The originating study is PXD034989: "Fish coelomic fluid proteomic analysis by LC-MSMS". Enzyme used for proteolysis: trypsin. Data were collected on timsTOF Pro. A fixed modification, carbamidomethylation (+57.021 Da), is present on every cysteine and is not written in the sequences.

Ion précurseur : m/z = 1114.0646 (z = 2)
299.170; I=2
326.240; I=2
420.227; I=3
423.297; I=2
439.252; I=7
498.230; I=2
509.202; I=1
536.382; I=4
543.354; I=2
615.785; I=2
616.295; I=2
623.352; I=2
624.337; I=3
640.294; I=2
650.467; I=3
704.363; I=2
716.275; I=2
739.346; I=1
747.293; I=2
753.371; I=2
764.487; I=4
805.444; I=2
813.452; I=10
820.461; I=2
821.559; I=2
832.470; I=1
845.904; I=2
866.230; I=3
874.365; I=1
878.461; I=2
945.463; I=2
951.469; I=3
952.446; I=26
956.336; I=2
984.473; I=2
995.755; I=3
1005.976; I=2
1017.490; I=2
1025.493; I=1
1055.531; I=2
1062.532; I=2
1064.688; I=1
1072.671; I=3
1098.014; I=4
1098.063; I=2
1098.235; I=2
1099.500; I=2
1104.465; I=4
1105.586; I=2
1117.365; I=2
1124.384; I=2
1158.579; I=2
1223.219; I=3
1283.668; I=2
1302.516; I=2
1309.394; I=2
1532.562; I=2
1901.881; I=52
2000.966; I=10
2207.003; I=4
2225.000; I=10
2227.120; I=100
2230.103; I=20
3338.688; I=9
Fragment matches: 420.227: y3 +CLK, 945.463: y7, 1901.881: y16, 2000.966: y17 +V, 326.240: b3 +LLV, 423.297: b4 +P, 536.382: b5 +L, 764.487: b7 +LD, 2227.120: prec, 439.252: internal-PLLD
Leading candidate: LLVPLLDGTECAPNQWCLK
Est. probability: 90%
Modifications: only the fixed ones | Molecular formula: C99H159N25O29S2 | Matched intensity: 51% | Bonds covered: 7 of 18 | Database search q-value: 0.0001 | Measured neutral mass: 2226.115 Da